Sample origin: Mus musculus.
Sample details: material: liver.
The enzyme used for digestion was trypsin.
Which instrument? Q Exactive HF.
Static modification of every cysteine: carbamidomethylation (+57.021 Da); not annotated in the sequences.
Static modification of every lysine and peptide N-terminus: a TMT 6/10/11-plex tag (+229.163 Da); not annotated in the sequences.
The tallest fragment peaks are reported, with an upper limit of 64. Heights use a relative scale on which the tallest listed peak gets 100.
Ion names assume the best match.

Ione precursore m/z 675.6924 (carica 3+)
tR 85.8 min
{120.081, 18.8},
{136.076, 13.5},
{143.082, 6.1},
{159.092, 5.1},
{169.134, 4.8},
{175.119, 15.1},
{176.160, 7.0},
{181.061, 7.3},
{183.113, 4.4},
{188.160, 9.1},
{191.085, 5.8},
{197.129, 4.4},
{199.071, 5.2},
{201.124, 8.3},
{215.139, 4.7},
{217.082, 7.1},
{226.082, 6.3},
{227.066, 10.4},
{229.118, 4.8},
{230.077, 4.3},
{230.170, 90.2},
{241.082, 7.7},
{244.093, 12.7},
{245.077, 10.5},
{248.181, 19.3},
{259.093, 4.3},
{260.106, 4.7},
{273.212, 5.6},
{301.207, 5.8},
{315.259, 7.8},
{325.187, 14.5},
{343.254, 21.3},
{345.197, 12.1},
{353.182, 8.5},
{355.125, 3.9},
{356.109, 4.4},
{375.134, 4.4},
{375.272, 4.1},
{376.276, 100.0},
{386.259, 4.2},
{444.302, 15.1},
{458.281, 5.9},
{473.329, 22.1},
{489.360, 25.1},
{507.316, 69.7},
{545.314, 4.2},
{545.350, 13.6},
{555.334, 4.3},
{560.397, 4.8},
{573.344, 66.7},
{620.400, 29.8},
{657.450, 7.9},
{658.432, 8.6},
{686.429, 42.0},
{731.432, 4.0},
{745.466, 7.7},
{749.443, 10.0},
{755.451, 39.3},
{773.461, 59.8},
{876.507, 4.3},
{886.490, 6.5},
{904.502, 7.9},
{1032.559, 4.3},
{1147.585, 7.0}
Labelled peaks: 376.276 is y1 +K, 507.316 is y2 +M, 620.400 is y3 +L, 749.443 is y4 +E, 343.254 is b1 +L, 444.302 is b2 +T, 573.344 is b3 +E, 686.429 is b4 +L, 773.461 is b5 +S, 904.502 is b6 +M, 1032.559 is b7 +Q, 1147.585 is b8 +D, 731.432 is y4-18, 555.334 is b3-18, 755.451 is b5-18, 886.490 is b6-18, 315.259 is a1, 545.350 is a3, 658.432 is a4, 745.466 is a5, 876.507 is a6, 183.113 is int LS-18, 201.124 is int LS, 217.082 is int DE-28, 227.066 is int DE-18, 241.082 is int EE-18, 244.093 is int QD, 245.077 is int DE, 259.093 is int EE, 260.106 is int MQ, 375.134 is int MQD, 230.170 is intact tag
Candidate: LTELSMQDEELMK
Match confidence: 99%
Close rivals: none in contention
Calculated monoisotopic mass: 2024.0576 Da; Precursor error: -1.1 ppm; Share of listed intensity explained: 72%; From protein: Mitochondrial import inner membrane translocase subunit Tim10 (Timm10, P62073); Protein positions: 69-81; Taxon: Mus musculus; Neutral mass: 2024.055 Da